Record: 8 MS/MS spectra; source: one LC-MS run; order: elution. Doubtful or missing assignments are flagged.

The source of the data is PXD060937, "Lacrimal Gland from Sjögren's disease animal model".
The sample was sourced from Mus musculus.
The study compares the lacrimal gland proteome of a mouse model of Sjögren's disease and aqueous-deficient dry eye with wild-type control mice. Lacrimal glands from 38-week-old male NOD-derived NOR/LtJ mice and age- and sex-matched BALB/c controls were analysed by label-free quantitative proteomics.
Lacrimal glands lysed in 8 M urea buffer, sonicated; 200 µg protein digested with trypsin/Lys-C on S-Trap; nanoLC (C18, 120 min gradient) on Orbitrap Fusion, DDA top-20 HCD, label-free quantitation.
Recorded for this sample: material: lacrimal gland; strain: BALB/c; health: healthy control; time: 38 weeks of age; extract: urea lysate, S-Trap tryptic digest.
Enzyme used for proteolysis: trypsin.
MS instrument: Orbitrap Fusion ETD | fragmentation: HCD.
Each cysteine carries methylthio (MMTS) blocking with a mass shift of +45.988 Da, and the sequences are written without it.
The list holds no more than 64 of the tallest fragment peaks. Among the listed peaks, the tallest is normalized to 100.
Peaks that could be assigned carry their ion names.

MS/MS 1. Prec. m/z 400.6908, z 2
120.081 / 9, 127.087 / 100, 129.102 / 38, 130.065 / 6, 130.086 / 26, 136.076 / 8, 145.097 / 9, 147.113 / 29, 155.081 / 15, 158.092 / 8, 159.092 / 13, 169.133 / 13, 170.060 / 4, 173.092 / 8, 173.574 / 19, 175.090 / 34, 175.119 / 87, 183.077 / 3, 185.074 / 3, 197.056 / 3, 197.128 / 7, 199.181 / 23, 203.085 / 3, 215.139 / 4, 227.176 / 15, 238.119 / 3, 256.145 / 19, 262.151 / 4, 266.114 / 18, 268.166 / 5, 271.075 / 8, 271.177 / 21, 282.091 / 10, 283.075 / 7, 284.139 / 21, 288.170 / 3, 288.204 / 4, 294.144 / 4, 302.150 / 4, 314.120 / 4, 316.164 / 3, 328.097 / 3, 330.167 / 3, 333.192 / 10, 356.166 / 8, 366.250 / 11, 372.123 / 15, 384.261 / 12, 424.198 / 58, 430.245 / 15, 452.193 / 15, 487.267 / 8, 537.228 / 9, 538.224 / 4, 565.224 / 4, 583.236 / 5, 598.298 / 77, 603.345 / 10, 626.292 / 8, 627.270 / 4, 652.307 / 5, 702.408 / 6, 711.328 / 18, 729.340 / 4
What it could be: not identified
Observed mass: 799.367 Da

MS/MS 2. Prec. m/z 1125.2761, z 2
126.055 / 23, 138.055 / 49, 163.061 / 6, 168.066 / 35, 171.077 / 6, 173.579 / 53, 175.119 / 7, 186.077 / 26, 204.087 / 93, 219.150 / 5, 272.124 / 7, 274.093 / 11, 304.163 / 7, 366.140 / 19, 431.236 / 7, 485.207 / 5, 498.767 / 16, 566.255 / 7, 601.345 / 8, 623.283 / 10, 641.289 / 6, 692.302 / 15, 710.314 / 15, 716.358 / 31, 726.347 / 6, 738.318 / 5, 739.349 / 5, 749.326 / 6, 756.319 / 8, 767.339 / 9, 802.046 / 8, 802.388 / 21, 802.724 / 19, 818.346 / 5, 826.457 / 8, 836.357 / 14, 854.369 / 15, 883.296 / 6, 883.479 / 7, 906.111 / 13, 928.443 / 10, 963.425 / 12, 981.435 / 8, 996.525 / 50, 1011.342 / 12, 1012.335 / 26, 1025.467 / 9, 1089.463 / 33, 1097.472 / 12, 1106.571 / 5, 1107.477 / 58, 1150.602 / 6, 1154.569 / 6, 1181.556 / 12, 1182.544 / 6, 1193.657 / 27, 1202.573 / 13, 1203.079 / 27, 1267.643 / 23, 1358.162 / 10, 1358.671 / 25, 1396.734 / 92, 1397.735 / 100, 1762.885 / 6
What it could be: no reliable match
Observed mass: 2248.538 Da

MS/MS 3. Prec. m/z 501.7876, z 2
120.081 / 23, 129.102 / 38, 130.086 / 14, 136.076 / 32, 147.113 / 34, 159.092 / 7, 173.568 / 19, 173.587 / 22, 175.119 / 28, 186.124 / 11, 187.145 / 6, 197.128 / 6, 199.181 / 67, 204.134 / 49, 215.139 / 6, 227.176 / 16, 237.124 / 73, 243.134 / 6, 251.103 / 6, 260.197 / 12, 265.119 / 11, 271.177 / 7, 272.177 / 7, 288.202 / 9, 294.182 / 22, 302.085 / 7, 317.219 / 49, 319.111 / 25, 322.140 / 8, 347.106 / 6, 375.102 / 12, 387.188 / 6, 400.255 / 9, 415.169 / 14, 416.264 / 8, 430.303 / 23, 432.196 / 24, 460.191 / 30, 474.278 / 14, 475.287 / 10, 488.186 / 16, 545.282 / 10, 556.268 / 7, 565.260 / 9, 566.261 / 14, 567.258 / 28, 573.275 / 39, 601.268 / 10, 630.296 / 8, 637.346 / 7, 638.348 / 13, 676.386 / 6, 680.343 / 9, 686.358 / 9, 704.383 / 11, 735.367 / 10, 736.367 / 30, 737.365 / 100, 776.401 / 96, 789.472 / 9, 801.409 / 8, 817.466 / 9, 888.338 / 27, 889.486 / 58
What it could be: no reliable match
Observed mass: 1001.561 Da

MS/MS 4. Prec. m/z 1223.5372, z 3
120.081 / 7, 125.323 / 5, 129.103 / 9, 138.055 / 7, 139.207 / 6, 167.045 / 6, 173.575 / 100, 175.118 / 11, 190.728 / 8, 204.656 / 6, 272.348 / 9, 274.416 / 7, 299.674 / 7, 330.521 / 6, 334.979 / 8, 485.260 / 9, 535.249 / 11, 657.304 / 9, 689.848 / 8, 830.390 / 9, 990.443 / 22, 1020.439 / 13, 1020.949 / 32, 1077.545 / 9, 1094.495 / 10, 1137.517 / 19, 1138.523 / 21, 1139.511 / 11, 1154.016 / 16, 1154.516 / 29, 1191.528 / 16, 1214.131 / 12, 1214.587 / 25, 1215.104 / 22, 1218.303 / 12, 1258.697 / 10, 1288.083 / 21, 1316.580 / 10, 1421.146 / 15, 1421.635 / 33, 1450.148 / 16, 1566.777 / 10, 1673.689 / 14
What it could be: not identified
Observed mass: 3667.590 Da

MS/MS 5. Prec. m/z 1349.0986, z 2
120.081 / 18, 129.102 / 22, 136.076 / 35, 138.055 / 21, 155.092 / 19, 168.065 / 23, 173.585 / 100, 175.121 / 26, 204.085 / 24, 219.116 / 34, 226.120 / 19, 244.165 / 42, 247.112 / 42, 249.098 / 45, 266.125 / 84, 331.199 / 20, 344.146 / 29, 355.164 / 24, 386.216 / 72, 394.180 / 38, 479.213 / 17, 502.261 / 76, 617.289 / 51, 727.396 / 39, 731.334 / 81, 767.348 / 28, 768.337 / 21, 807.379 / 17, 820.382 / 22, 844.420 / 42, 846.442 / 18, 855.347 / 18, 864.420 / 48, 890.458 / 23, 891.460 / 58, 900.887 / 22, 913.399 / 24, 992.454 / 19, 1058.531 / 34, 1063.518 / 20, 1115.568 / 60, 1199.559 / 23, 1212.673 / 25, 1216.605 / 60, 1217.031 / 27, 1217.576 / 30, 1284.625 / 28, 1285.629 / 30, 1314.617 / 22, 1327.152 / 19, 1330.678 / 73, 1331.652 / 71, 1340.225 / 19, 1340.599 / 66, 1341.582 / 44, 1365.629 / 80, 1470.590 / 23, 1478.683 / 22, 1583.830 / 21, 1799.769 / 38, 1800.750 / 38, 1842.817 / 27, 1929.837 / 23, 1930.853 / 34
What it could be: no confident match
Observed mass: 2696.183 Da

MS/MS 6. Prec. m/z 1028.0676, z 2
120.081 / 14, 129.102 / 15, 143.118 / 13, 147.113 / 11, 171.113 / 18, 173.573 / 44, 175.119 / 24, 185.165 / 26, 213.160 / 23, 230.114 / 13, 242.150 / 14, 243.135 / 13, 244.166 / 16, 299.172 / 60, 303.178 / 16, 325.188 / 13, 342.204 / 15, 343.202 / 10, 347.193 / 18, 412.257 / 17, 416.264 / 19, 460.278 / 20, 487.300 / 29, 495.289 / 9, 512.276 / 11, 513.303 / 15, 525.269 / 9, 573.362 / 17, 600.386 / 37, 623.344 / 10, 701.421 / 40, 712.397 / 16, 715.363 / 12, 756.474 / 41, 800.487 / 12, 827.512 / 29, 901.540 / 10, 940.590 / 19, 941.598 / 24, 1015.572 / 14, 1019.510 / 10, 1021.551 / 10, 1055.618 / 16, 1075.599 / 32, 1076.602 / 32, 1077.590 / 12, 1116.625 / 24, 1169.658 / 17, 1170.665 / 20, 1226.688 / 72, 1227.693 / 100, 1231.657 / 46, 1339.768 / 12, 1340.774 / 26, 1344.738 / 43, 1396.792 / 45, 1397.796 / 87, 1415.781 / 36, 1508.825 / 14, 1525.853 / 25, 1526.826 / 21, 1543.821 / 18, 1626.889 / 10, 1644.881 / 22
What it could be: none found
Observed mass: 2054.121 Da
Seems to contain ions of: VIESTQGLGNDLAGVLALQR (2+, m/z 1027.57): 175.119 [y1], 213.160 [b2], 303.178 [y2], 342.204 [b3], 416.264 [y3], 487.300 [y4], 600.386 [y5], 715.363 [b7], 756.474 [y7], 827.512 [y8], 940.590 [y9], 1055.618 [y10], 1169.658 [y11], 1226.688 [y12], 1339.768 [y13], 1396.792 [y14]

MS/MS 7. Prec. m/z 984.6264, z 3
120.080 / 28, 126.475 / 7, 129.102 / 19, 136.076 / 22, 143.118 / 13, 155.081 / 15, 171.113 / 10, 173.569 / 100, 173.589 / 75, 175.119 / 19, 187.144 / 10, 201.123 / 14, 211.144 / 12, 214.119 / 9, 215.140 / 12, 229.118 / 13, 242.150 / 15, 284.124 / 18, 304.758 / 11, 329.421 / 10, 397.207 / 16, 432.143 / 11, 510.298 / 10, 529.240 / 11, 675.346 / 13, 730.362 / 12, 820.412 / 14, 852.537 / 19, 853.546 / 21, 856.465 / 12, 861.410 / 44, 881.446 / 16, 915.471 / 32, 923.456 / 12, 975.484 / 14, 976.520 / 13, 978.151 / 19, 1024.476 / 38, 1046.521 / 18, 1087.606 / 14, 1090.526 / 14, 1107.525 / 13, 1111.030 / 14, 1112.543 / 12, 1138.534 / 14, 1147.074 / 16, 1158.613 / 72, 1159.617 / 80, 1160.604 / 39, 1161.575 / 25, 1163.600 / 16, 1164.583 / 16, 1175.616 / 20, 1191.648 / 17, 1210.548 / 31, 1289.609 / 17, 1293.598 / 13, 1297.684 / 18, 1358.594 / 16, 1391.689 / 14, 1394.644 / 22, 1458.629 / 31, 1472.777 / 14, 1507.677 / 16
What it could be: no reliable match
Observed mass: 2950.857 Da

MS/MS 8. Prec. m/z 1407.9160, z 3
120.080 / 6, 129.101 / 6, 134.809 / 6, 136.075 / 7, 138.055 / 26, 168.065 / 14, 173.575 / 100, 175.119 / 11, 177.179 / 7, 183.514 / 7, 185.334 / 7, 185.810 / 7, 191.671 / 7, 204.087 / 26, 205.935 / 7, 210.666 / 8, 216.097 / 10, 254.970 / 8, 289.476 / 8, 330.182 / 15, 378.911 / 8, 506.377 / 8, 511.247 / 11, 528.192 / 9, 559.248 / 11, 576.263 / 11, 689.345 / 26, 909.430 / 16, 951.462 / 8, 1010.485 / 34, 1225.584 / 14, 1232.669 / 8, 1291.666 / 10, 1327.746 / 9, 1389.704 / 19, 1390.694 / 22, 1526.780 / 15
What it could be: no peptide assigned
Observed mass: 4220.726 Da